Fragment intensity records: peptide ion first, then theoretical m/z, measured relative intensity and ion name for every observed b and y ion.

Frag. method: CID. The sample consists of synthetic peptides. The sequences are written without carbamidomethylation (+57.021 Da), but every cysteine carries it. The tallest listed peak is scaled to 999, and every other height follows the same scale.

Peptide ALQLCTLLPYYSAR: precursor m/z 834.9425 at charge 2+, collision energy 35
(756.367,999) <y6>;
(913.518,460) <b8>;
(869.452,437) <y7>;
(800.433,239) <b7>;
(1083.583,105) <y9>;
(1243.614,98) <y10>;
(982.536,87) <y8>;
(742.882,57) <y12²⁺>;
(1356.698,51) <y11>;
(687.349,35) <b6>;
(586.302,35) <b5>;
(1336.697,33) <b11>;
(426.271,33) <b4>;
(333.188,32) <y3>;
(313.187,28) <b3>;
(496.251,25) <y4>;
(1173.634,18) <b10>;
(659.315,14) <y5>;
(1494.766,11) <b13>;
(799.424,10) <y13²⁺>;
(1423.729,9) <b12>;
(622.311,9) <y10²⁺>;
(1010.570,8) <b9>;
(246.156,5) <y2>;
(678.853,4) <y11²⁺>;
(1484.757,3) <y12>;
(542.295,2) <y9²⁺>;
(435.229,1) <y7²⁺>

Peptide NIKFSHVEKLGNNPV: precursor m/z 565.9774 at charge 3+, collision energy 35
(741.397,999) <b13²⁺>;
(741.425,999) <y7>;
(734.899,808) <y13²⁺>;
(215.139,353) <y2>;
(870.468,188) <y8>;
(684.375,171) <b12²⁺>;
(727.389,155) <b6>;
(364.198,140) <b6²⁺>;
(413.732,93) <b7²⁺>;
(485.272,93) <y9²⁺>;
(553.801,91) <y10²⁺>;
(670.852,86) <y12²⁺>;
(969.536,78) <y9>;
(478.253,69) <b8²⁺>;
(627.354,55) <b11²⁺>;
(228.134,52) <b2>;
(791.441,51) <y14²⁺>;
(542.301,44) <b9²⁺>;
(500.246,41) <y5>;
(590.330,34) <b5>;
(955.500,30) <b8>;
(613.330,30) <y6>;
(597.317,28) <y11²⁺>;
(826.457,26) <b7>;
(598.843,24) <b10²⁺>;
(329.182,22) <y3>;
(503.298,15) <b4>;
(356.229,13) <b3>;
(789.923,12) <b14²⁺>;
(443.225,12) <y4>;
(1083.595,5) <b9>;
(252.152,5) <b4²⁺>;
(371.216,4) <y7²⁺>;
(1193.627,3) <y11>;
(1106.595,1) <y10>;
(1196.679,1) <b10>;
(1340.696,1) <y12>;
(1253.700,1) <b11>;
(1367.743,1) <b12>

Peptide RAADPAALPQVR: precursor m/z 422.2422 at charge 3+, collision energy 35
(383.714,999) <b8²⁺>;
(499.299,889) <y4>;
(653.337,350) <b7>;
(250.153,241) <y4²⁺>;
(327.172,217) <b7²⁺>;
(306.695,96) <y5²⁺>;
(582.299,79) <b6>;
(291.653,76) <b6²⁺>;
(683.420,70) <y6>;
(766.421,69) <b8>;
(342.214,67) <y6²⁺>;
(414.210,65) <b4>;
(612.383,62) <y5>;
(511.262,48) <b5>;
(256.135,35) <b5²⁺>;
(402.246,17) <y3>;
(545.804,15) <b11²⁺>;
(175.119,10) <y1>;
(377.732,9) <y7²⁺>;
(274.187,9) <y2>;
(496.270,8) <b10²⁺>;
(519.291,4) <y10²⁺>;
(554.809,3) <y11²⁺>;
(432.240,3) <b9²⁺>;
(299.183,2) <b3>;
(228.146,1) <b2>;
(754.457,1) <y7>;
(137.597,1) <y2²⁺>

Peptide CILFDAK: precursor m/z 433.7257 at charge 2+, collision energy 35
(593.329,999) <y5>;
(649.301,459) <b5>;
(218.150,429) <y2>;
(274.122,342) <b2>;
(480.245,267) <y4>;
(387.206,155) <b3>;
(333.177,90) <y3>;
(534.274,69) <b4>;
(720.339,40) <b6>;
(297.168,39) <y5²⁺>;
(147.113,31) <y1>;
(706.413,17) <y6>

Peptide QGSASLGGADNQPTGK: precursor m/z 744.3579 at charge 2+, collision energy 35
(944.443,999) <y10>;
(402.235,436) <y4>;
(887.422,301) <y9>;
(759.363,286) <y7>;
(644.336,204) <y6>;
(1057.527,164) <y11>;
(1144.559,129) <y12>;
(680.329,122) <y15²⁺>;
(844.380,115) <b10>;
(830.400,110) <y8>;
(1086.481,89) <b12>;
(544.273,69) <b6>;
(572.783,67) <y12²⁺>;
(530.293,60) <y5>;
(651.818,56) <y14²⁺>;
(344.156,55) <b4>;
(608.302,53) <y13²⁺>;
(1215.596,52) <y13>;
(729.353,51) <b9>;
(305.182,38) <y3>;
(1183.534,34) <b13>;
(958.422,31) <b11>;
(1284.582,28) <b14>;
(1341.603,26) <b15>;
(658.315,25) <b8>;
(529.267,24) <y11²⁺>;
(601.294,22) <b7>;
(1302.628,19) <y14>;
(1359.650,15) <y15>;
(431.188,12) <b5>;
(273.119,11) <b3>;
(472.725,10) <y10²⁺>;
(444.215,7) <y9²⁺>

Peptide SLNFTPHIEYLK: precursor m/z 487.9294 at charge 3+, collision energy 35
(631.332,999) <y10²⁺>;
(201.123,66) <b2>;
(574.311,59) <y9²⁺>;
(500.777,33) <y8²⁺>;
(899.499,20) <y7>;
(450.253,13) <y7²⁺>;
(401.727,12) <y6²⁺>;
(462.235,11) <b4>;
(315.166,8) <b3>;
(1000.546,7) <y8>;
(687.874,5) <y11²⁺>;
(423.260,3) <y3>;
(665.387,3) <y5>;
(552.303,3) <y4>;
(658.338,3) <b11²⁺>;
(399.201,2) <b7²⁺>;
(563.282,2) <b5>;
(455.743,2) <b8²⁺>;
(660.335,1) <b6>;
(147.113,1) <y1>;
(802.446,1) <y6>;
(260.197,1) <y2>;
(212.134,1) <y3²⁺>;
(333.197,1) <y5²⁺>;
(520.264,1) <b9²⁺>;
(1202.584,1) <b10>;
(1147.615,1) <y9>;
(797.394,1) <b7>

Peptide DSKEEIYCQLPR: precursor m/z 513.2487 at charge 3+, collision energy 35
(418.708,999) <y6²⁺>;
(702.330,600) <b6>;
(673.345,518) <y5>;
(272.172,429) <y2>;
(337.176,412) <y5²⁺>;
(385.256,343) <y3>;
(577.245,286) <b9²⁺>;
(433.201,285) <b7²⁺>;
(633.787,236) <b10²⁺>;
(865.394,170) <b7>;
(589.246,143) <b5>;
(668.340,135) <y10²⁺>;
(836.408,114) <y6>;
(475.250,110) <y7²⁺>;
(175.119,62) <y1>;
(351.669,42) <b6²⁺>;
(460.204,34) <b4>;
(1025.424,27) <b8>;
(682.314,27) <b11²⁺>;
(257.161,26) <y4²⁺>;
(604.292,25) <y9²⁺>;
(331.161,24) <b3>;
(1153.483,23) <b9>;
(203.066,20) <b2>;
(295.127,7) <b5²⁺>;
(539.771,6) <y8²⁺>;
(230.606,6) <b4²⁺>;
(193.132,5) <y3²⁺>;
(513.216,4) <b8²⁺>;
(513.314,4) <y4>;
(166.084,1) <b3²⁺>;
(949.492,1) <y7>

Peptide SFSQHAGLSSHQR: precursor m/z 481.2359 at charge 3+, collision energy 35
(604.300,999) <y11²⁺>;
(496.755,94) <y9²⁺>;
(235.108,64) <b2>;
(560.784,61) <y10²⁺>;
(614.300,58) <y5>;
(440.236,40) <y3>;
(428.225,35) <y8²⁺>;
(527.268,35) <y4>;
(307.654,32) <y5²⁺>;
(784.406,30) <y7>;
(303.178,28) <y2>;
(392.707,21) <y7²⁺>;
(855.443,17) <y8>;
(587.257,16) <b5>;
(220.622,16) <y3²⁺>;
(677.834,15) <y12²⁺>;
(570.265,14) <b11²⁺>;
(828.400,13) <b8>;
(658.294,12) <b6>;
(264.138,11) <y4²⁺>;
(322.140,10) <b3>;
(634.294,9) <b12²⁺>;
(364.196,9) <y6²⁺>;
(458.220,8) <b9²⁺>;
(715.316,8) <b7>;
(450.198,7) <b4>;
(414.704,6) <b8²⁺>;
(175.119,6) <y1>;
(992.502,6) <y9>;
(727.385,6) <y6>;
(358.162,3) <b7²⁺>;
(915.432,2) <b9>;
(294.132,2) <b5²⁺>;
(1002.464,1) <b10>;
(152.092,1) <y2²⁺>;
(1139.523,1) <b11>

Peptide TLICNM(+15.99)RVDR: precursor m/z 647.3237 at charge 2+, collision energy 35
(1119.529,999) <b9>;
(602.297,171) <b5>;
(540.258,113) <y8²⁺>;
(215.139,101) <b2>;
(389.214,89) <y3>;
(1004.502,75) <b8>;
(905.433,73) <b7>;
(328.223,71) <b3>;
(596.800,63) <y9²⁺>;
(290.146,61) <y2>;
(483.716,56) <y7²⁺>;
(560.268,36) <b9²⁺>;
(488.254,35) <b4>;
(502.754,26) <b8²⁺>;
(403.701,22) <y6²⁺>;
(545.315,21) <y4>;
(966.424,18) <y7>;
(806.394,17) <y6>;
(1079.508,17) <y8>;
(692.351,14) <y5>